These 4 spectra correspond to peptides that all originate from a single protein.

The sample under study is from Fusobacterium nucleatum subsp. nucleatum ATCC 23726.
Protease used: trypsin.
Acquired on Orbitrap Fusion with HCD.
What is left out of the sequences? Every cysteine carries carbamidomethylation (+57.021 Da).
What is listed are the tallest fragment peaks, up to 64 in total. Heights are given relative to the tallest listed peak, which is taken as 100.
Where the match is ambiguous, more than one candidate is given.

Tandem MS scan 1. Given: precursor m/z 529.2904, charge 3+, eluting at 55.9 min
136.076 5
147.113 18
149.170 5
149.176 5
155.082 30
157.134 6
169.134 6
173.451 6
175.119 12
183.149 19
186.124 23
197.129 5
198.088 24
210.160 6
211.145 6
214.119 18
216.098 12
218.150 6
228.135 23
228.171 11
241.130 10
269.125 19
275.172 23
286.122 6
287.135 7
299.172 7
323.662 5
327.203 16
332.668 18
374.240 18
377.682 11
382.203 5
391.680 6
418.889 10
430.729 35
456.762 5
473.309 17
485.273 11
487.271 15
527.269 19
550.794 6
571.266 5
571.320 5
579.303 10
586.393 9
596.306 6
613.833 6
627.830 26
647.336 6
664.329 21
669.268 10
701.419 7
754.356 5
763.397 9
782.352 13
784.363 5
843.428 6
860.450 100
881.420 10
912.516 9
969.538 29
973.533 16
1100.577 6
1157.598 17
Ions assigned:
- 175.119: y1
- 198.088: b3-18
- 216.098: b3
- 269.125: b4-18
- 287.135: b4
- 299.172: internal-AIN
- 323.662: y5-18^2
- 327.203: internal-INV
- 332.668: y5^2
- 382.203: y6^2
- 430.729: y7^2
- 487.271: y8^2
- 527.269: y4
- 596.306: b7-17
- 664.329: y5
- 763.397: y6
- 843.428: y7-17
- 860.450: y7
- 973.533: y8
Candidates, best first:
1) AGSAINVLPVHSQHR 99%

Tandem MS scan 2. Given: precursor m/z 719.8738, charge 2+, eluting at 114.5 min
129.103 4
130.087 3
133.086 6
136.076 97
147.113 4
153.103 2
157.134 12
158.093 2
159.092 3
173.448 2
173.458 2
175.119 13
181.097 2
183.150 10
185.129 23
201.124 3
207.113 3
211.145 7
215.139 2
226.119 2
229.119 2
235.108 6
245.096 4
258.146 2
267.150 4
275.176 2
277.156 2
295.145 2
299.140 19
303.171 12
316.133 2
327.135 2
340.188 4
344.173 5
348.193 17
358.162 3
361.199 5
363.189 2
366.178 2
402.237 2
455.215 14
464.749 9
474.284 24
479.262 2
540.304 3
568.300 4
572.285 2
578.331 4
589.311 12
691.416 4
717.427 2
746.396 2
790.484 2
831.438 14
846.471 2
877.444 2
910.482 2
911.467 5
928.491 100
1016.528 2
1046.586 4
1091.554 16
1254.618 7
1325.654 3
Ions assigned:
- 136.076: imm Y
- 157.134: a2
- 158.093: y1-17
- 159.092: imm W
- 175.119: y1
- 183.150: internal-PL-28
- 185.129: b2
- 201.124: internal-DI-28
- 207.113: internal-AY-28
- 211.145: internal-PL
- 229.119: internal-DI
- 235.108: internal-AY
- 299.140: internal-YY-28
- 327.135: internal-YY
- 340.188: internal-PLE
- 344.173: y2-17
- 348.193: b3
- 358.162: internal-LED
- 361.199: y2
- 455.215: internal-PLED
- 464.749: y7^2
- 474.284: y3
- 568.300: internal-PLEDI
- 572.285: y4-17
- 589.311: y4
- 831.438: y6
- 910.482: y7-18
- 911.467: y7-17
- 928.491: y7
- 1091.554: y8
- 1254.618: y9
- 1325.654: y10
Candidates, best first:
1) LAYYPLEDIWR 99%

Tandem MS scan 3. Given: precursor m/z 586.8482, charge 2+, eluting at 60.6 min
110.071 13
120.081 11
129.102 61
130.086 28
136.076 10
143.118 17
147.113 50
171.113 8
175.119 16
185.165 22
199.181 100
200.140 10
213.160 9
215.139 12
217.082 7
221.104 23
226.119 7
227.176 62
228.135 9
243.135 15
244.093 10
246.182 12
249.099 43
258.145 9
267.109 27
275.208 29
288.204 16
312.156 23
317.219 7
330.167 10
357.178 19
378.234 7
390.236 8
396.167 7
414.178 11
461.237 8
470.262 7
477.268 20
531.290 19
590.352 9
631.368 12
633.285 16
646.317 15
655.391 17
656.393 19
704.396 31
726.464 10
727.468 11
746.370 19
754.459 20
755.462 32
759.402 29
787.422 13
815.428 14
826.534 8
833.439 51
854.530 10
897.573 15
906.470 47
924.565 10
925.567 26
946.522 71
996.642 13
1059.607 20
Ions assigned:
- 129.102: y1-18
- 130.086: y1-17
- 147.113: y1
- 199.181: a2
- 227.176: b2
- 275.208: y2
- 357.178: internal-IEN
- 390.236: y3
- 470.262: internal-LIEN
- 477.268: y4
- 590.352: y5
- 704.396: y6
- 815.428: y7-18
- 833.439: y7
- 946.522: y8
- 1059.607: y9
Candidates, best first:
1) ILIENLSDKK 99%
Further peaks fit a co-eluting peptide: EHFLDNELR, 2+, precursor 586.79. Ions: y1 175.119, b2 267.109, y2 288.204, b3 414.178, y4 531.290, y5 646.317, y6 759.402, y7 906.470

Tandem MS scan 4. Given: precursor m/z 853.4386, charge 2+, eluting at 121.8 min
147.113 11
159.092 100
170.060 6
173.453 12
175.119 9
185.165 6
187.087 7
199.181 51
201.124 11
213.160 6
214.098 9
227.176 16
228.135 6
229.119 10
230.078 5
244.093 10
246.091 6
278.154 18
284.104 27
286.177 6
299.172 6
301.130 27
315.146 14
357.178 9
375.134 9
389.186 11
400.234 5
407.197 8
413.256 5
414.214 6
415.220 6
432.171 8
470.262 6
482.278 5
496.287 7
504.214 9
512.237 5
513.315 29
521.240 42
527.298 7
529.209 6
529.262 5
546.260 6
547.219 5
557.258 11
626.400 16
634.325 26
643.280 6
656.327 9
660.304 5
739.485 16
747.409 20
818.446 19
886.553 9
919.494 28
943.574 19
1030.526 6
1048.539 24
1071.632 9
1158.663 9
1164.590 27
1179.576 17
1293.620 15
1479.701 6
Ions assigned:
- 147.113: y1
- 159.092: imm W
- 199.181: a2
- 227.176: b2
- 228.135: internal-IN
- 244.093: internal-NE
- 246.091: internal-NM
- 278.154: y2
- 286.177: internal-TAL
- 301.130: internal-WN
- 357.178: internal-INE
- 375.134: internal-NME
- 389.186: y3-18
- 407.197: y3
- 413.256: b3
- 414.214: internal-IWN
- 415.220: internal-ETAL
- 432.171: internal-WNM
- 470.262: internal-LINE
- 504.214: y4-17
- 521.240: y4
- 527.298: b4
- 634.325: y5
- 747.409: y6
- 818.446: y7
- 919.494: y8
- 1030.526: y9-18
- 1048.539: y9
- 1179.576: y10
- 1293.620: y11
- 1479.701: y12
Candidates, best first:
1) LIWNMETALINEMK 99%
Further peaks fit a co-eluting peptide: AGEADLVIAGGTESMSGAGFILPGAIR, 3+, precursor 854.11. Ions: y1 175.119, y5 513.315, b6 557.258, y6 626.400, b7 656.327, y7 739.485, y8 886.553, y9 943.574, y11 1071.632, y12 1158.663

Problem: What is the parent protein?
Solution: DUF4132 domain-containing protein (HMPREF0397_1478, D5RE43).